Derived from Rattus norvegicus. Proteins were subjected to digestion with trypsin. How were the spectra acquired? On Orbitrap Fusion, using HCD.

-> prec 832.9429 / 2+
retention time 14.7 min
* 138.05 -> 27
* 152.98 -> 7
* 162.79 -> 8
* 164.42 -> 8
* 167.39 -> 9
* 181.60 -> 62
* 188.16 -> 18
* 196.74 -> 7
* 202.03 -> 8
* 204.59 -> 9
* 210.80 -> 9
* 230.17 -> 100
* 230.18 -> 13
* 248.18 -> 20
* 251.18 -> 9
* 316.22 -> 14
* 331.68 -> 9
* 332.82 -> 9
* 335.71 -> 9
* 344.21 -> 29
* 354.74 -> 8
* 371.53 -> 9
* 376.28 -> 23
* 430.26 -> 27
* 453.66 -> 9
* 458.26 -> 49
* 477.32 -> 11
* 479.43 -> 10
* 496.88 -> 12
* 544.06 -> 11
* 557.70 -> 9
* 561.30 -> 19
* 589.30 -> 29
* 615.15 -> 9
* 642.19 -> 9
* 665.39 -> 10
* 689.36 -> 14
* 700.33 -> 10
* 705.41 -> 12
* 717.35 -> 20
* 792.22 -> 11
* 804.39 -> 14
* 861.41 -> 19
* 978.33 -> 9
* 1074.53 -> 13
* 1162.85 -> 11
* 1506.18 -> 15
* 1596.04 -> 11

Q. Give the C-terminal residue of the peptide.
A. Lysine, K.

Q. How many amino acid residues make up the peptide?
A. Residue count: 11.

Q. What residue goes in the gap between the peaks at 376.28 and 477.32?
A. Taking the difference yields 101.04, in agreement with threonine (T), residue mass 101.05.

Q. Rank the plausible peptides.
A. [TMT6plex]-NNMQSGVNNTK[TMT6plex]
Posterior probability: 99%
Close rivals: none in contention

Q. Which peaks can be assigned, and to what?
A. whole tag 230.17, a1 316.22, b1 344.21, y1 376.28, a2 430.26, b2 458.26, y2 477.32, a3 561.30, b3 589.30, a4 689.36, b4-NH3 700.33, y4 705.41, b4 717.35, b5 804.39, b6 861.41, b8 1074.53

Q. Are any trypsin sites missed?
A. No.

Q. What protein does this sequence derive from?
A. NADH dehydrogenase [ubiquinone] iron-sulfur protein 4, mitochondrial (Ndufs4, Q5XIF3), residues 85 to 95.

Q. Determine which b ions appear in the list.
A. b1, b2, b3, b4, b5, b6 and b8.

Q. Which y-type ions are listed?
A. y1, y2 and y4.